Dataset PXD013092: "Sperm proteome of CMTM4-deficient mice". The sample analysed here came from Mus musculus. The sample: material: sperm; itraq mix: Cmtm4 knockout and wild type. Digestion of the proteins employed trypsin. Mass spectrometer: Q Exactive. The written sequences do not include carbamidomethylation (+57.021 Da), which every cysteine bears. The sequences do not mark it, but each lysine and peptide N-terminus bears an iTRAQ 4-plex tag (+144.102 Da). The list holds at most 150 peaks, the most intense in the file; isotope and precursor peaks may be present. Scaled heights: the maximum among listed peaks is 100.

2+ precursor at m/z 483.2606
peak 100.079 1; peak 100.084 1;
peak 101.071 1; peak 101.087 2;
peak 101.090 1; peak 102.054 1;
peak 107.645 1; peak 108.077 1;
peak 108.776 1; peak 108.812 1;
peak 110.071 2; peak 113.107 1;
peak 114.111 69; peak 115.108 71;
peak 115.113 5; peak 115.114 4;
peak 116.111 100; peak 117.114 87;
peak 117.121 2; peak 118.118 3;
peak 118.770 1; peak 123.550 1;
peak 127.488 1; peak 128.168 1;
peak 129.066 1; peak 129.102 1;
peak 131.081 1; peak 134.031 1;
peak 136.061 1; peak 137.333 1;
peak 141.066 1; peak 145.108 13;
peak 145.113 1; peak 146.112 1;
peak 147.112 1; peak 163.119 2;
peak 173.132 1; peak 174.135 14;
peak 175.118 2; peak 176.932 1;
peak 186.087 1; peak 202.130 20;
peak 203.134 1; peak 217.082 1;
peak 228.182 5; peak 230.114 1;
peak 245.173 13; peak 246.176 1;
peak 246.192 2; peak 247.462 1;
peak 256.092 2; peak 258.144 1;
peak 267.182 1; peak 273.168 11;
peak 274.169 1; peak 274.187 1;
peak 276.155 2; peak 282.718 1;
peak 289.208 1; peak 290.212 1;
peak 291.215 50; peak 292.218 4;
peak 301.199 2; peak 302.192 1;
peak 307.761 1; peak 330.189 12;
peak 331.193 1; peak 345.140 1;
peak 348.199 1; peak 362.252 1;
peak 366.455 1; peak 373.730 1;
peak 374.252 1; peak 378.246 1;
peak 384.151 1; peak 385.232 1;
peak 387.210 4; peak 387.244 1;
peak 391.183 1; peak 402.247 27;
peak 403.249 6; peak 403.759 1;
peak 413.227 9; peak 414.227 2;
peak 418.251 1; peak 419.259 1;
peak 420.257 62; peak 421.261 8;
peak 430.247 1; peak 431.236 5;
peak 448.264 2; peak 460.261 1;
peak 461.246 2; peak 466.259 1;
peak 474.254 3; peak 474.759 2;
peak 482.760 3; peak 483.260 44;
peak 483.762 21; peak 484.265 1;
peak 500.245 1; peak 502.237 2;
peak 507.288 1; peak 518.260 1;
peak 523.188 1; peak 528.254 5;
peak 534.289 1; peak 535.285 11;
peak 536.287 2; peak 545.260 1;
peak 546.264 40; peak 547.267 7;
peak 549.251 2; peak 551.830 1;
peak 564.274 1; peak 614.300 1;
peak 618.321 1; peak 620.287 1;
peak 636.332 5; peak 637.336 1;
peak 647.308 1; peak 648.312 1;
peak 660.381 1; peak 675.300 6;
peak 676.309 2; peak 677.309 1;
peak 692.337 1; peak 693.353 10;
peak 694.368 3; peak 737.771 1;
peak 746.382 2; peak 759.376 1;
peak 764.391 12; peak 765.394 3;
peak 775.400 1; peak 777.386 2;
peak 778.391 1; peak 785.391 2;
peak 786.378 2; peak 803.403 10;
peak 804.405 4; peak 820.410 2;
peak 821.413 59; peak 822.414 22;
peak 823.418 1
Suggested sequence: GAGTDEK [0.99]
Modified residues: only the fixed ones
Mass error: -0.3 ppm
Explained intensity: 81%
Cleavages seen: 6 of 6
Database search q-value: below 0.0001
Measured neutral mass: 964.507 Da
Residues whose order the peaks leave open: none
Identified fragments:
| m/z | ion |
|---|---|
| 101.071 | int. AG-CO |
| 102.054 | immonium E |
| 114.111 | reporter ion |
| 115.108 | reporter ion |
| 115.113 | reporter ion |
| 115.114 | reporter ion |
| 116.111 | reporter ion |
| 117.114 | reporter ion |
| 117.121 | reporter ion |
| 118.118 | reporter ion 13C |
| 129.066 | int. AG |
| 145.108 | tag ion |
| 146.112 | tag ion 13C |
| 174.135 | a1 |
| 202.130 | b1 |
| 203.134 | b1 13C |
| 217.082 | int. TD |
| 230.114 | int. AGT |
| 245.173 | a2 |
| 246.176 | a2 13C |
| 273.168 | b2 |
| 274.169 | b2 13C |
| 274.187 | y1-NH3 |
| 291.215 | y1 |
| 292.218 | y1 13C |
| 302.192 | a3 |
| 330.189 | b3 |
| 331.193 | b3 13C |
| 345.140 | int. AGTD |
| 402.247 | y2-H2O |
| 403.249 | y2-H2O 13C |
| 413.227 | b4-H2O |
| 414.227 | b4-H2O 13C |
| 420.257 | y2 |
| 421.261 | y2 13C |
| 431.236 | b4 |
| 474.254 | precursor-H2O²⁺ |
| 474.759 | precursor-H2O²⁺ 13C |
| 483.260 | precursor²⁺ |
| 483.762 | precursor²⁺ 13C |
| 484.265 | precursor²⁺ 13C2 |
| 518.260 | y3-NH3 |
| 528.254 | b5-H2O |
| 535.285 | y3 |
| 536.287 | y3 13C |
| 546.264 | b5 |
| 547.267 | b5 13C |
| 618.321 | y4-H2O |
| 636.332 | y4 |
| 637.336 | y4 13C |
| 647.308 | a6 |
| 648.312 | a6 13C |
| 675.300 | b6 |
| 676.309 | b6 13C |
| 677.309 | b6 13C2 |
| 693.353 | y5 |
| 746.382 | y6-H2O |
| 764.391 | y6 |
| 765.394 | y6 13C |